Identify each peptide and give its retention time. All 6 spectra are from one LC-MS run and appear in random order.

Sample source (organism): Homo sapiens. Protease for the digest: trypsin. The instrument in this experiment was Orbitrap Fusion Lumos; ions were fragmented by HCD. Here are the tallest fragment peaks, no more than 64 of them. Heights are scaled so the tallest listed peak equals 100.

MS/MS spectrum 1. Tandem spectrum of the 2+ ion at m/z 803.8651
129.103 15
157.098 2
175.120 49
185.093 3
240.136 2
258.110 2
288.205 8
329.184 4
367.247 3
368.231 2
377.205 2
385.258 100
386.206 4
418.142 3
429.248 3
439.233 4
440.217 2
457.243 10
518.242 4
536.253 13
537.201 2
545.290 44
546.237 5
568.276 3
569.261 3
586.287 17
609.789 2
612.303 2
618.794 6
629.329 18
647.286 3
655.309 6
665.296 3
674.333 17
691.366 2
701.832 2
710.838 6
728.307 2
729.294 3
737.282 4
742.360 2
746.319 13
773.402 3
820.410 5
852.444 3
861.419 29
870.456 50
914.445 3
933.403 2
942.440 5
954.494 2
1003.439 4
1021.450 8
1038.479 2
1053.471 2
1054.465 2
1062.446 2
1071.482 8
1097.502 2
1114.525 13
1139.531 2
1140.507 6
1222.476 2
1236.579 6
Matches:
#1 AEKQEC(+57.02)PVEC(+47.98)PLR 90%
Marked peaks:
mz,ion
385.258,y3
175.120,y1
861.419,y7
586.287,b5
536.253,y4
746.319,b6
457.243,b4
1021.450,y8
288.205,y2
1071.482,b9
942.440,b8
546.237,int. KQEC(+57.02)
518.242,y4-H2O
1003.439,y8-H2O
439.233,b4-H2O
386.206,int. EKQ
329.184,b3
647.286,y5-H2O
914.445,a8
568.276,b5-H2O
367.247,y3-H2O
729.294,b6-NH3
429.248,a4
569.261,b5-NH3
665.296,y5
418.142,int. QEC(+57.02)
728.307,b6-H2O
258.110,int. QE
368.231,y3-NH3
1222.476,b10
440.217,b4-NH3
1054.465,b9-NH3
1053.471,b9-H2O
tR = 18.6 min

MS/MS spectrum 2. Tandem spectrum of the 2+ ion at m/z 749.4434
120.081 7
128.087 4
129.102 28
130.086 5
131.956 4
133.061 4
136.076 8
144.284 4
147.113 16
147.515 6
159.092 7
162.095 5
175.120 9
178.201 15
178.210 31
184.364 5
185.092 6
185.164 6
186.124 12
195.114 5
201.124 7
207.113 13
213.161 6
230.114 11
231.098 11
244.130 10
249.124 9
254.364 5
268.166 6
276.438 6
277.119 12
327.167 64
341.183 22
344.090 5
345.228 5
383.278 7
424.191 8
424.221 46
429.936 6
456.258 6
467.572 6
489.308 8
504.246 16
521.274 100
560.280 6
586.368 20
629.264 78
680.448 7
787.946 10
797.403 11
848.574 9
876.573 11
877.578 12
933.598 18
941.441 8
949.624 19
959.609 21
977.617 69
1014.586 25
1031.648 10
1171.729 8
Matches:
#1 LLRPLSPVTPPPPN 99%
Marked peaks:
mz,ion
521.274,y5
977.617,b9
327.167,y3
424.221,y4
959.609,b9-H2O
586.368,b11²⁺
949.624,a9
504.246,y5-NH3
877.578,b8+i
230.114,y2
876.573,b8
848.574,a8
489.308,b9²⁺
1171.729,b11
680.448,b6
201.124,int. LS
383.278,b3
185.092,int. SP
195.114,int. PP
133.061,y1
tR = 30.3 min

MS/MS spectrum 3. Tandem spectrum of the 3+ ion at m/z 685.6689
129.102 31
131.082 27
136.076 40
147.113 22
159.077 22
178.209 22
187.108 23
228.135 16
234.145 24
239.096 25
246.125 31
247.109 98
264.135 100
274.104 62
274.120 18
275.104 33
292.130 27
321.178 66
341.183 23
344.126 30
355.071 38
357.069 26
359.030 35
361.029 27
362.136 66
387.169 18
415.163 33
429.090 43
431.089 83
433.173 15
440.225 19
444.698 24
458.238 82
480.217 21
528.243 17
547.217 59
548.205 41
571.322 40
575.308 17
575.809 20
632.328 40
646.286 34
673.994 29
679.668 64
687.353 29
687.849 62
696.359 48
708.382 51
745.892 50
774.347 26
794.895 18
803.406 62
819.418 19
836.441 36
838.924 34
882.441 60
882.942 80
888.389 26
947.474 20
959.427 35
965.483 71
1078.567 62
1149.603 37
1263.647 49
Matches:
#1 QYSADVQNALEQHLHSSK 99%
Marked peaks:
mz,ion
264.135,a2
458.238,y4
882.942,y16²⁺+i
965.483,y8
362.136,b3-NH3
321.178,y3
679.668,prec-H2O³⁺
274.104,int. SAD
1078.567,y9
803.406,y14²⁺
687.849,y12-NH3²⁺
882.441,y16²⁺
547.217,b5-H2O
708.382,y6
745.892,y13²⁺
1263.647,y11
696.359,y12²⁺
548.205,b5-NH3
632.328,y11²⁺
136.076,Imm-Y
571.322,y5
1149.603,y10
836.441,y7
959.427,b9-H2O
838.924,y15²⁺
646.286,b6-H2O
275.104,b2-NH3
129.102,y1-H2O
687.353,y12-H2O²⁺
292.130,b2
131.082,int. SA-CO
888.389,b8-H2O
774.347,b7-H2O
234.145,y2
147.113,y1
159.077,int. SA
947.474,y8-H2O
575.809,y10²⁺+i
440.225,y4-H2O
819.418,y7-NH3
794.895,y14-NH3²⁺
274.120,b2-H2O
575.308,y10²⁺
228.135,int. VQ
433.173,b4-NH3
tR = 25.7 min

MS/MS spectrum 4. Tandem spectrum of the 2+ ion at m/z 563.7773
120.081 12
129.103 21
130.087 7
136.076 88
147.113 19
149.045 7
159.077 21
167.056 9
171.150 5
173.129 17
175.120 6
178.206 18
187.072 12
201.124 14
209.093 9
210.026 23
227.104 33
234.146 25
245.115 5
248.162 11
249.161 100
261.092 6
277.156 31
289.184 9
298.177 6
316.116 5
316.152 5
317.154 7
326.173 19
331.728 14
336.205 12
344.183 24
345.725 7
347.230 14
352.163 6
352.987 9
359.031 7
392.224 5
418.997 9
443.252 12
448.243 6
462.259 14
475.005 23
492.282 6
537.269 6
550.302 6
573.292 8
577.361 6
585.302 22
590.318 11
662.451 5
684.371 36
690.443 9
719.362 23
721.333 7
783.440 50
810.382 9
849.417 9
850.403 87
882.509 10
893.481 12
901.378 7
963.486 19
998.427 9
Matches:
#1 YLMEQN(+0.98)VTK 99%
Marked peaks:
mz,ion
249.161,a2
136.076,Imm-Y
850.403,y7
277.156,b2
719.362,y6
129.103,y1-H2O
147.113,y1
963.486,y8
173.129,int. VT-CO
462.259,y4
201.124,int. VT
347.230,y3
248.162,y2
590.318,y5
573.292,y5-NH3
130.087,y1-NH3
261.092,int. ME
316.152,int. N(+0.98)VT
tR = 21.1 min

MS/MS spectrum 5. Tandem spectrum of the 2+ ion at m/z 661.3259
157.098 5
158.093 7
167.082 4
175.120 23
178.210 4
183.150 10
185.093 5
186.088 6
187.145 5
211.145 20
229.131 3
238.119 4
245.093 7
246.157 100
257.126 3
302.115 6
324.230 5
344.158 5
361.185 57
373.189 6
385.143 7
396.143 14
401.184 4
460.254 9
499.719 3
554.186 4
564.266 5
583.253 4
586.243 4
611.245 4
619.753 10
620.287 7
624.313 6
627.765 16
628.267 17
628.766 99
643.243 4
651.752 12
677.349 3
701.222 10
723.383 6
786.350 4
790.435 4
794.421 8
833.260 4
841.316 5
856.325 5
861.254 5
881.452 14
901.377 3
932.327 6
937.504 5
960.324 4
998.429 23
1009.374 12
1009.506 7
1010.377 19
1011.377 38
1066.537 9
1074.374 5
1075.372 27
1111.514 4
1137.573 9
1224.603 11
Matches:
#1 PSAGQSAVYQASR 99%
Marked peaks:
mz,ion
175.120,y1
881.452,y8
1224.603,y12
1137.573,y11
1066.537,y10
794.421,y7
1009.506,y9
158.093,y1-NH3
624.313,y5
723.383,y6
185.093,b2
157.098,a2
167.082,b2-H2O
238.119,b3-H2O
tR = 29.2 min

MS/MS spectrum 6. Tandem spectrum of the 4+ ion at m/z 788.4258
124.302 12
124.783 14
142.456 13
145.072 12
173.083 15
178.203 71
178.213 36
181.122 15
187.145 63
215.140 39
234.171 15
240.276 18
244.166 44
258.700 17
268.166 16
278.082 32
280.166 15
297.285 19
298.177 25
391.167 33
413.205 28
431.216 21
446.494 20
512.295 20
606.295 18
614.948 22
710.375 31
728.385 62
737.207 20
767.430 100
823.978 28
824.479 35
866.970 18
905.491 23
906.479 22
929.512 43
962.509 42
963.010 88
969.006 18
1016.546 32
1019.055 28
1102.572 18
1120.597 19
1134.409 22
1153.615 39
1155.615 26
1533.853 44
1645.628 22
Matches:
#1 ITTDPTVLATTLNM(+31.99)LPGLIHSPLIC(+57.02)TTPK 90%
Marked peaks:
mz,ion
767.430,y14²⁺
963.010,y17²⁺+i
187.145,a2
728.385,b7
1533.853,y14
244.166,y2
929.512,y8
962.509,y17²⁺
1153.615,y10
215.140,b2
824.479,y15²⁺+i
391.167,int. LNM(+31.99)
278.082,int. NM(+31.99)
1016.546,y9
710.375,b7-H2O
413.205,b4-H2O
1019.055,y18²⁺
823.978,y15²⁺
1155.615,y21²⁺
298.177,b3-H2O
905.491,y16²⁺
431.216,b4
606.295,y5
268.166,int. LPG
tR = 55.4 min